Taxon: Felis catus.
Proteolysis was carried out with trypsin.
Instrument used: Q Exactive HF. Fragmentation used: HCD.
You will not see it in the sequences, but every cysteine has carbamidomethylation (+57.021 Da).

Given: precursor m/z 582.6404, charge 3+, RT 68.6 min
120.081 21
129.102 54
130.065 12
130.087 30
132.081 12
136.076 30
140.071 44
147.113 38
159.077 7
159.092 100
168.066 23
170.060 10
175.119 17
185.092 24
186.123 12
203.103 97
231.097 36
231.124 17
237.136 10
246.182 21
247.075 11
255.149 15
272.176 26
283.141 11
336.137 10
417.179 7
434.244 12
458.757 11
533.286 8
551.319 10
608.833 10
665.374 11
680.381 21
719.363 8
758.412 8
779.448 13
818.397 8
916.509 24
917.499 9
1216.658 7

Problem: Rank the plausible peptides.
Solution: TEWLDGKHVVFGMVK 99%

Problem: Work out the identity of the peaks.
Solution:
Imm-W	159.092
a2	203.103
y1-18	129.102
y1	147.113
b2	231.097
y1-17	130.087
y8	916.509
y2	246.182
Imm-F	120.081
y6	680.381
y7	779.448
y4	434.244
int. GK	186.123
y12^2	665.374
y8^2	458.757
y11^2	608.833
int. HV	237.136
y10^2	551.319
int. FGM	336.137
y13^2	758.412
y11	1216.658
b3	417.179

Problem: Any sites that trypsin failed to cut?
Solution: Cleavage was missed after K7, for a total of 1.